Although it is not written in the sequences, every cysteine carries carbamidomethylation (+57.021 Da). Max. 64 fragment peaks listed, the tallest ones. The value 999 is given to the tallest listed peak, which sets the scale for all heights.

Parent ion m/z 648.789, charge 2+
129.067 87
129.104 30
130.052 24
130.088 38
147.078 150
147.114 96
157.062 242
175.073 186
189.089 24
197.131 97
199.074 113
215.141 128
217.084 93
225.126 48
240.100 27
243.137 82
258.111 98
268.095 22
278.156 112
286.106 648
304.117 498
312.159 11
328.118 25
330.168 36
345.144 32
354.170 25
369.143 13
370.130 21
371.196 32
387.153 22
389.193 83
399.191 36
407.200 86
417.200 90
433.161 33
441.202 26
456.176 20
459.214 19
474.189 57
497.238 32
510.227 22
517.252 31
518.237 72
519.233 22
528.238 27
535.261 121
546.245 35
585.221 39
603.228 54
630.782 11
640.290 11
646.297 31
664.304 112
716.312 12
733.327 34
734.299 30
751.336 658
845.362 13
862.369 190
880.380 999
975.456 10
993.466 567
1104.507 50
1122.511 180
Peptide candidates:
* SSEIESEQEMK: 99%
PTMs: none | Chemical formula: C51H85N13O24S | Matched intensity: 91% | Bonds covered: 9 of 10 | Species: Homo sapiens | Observed mass: 1295.563 Da
Peak identities:
147.114  y1
278.156  y2
407.200  y3
535.261  y4
664.304  y5
751.336  y6
880.380  y7
993.466  y8
497.238  y8²⁺
1122.511  y9
175.073  b2
304.117  b3
417.200  b4
546.245  b5
129.104  y1-H2O
130.088  y1-NH3
389.193  y3-H2O
517.252  y4-H2O
518.237  y4-NH3
646.297  y5-H2O
733.327  y6-H2O
862.369  y7-H2O
975.456  y8-H2O
1104.507  y9-H2O
157.062  b2-H2O
286.106  b3-H2O
399.191  b4-H2O
528.238  b5-H2O
147.078  a2
189.089  internal SE-CO
199.074  internal SE-H2O
215.141  internal EI-CO
217.084  internal SE
225.126  internal EI-H2O
240.100  internal EQ-H2O
243.137  internal EI
258.111  internal EQ
312.159  internal SEI-H2O
330.168  internal SEI
345.144  internal SEQ
369.143  internal EQE-H2O
387.153  internal EQE
459.214  internal SEIE
474.189  internal ESEQ

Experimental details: Sample from Homo sapiens. Fragmentation was carried out by HCD.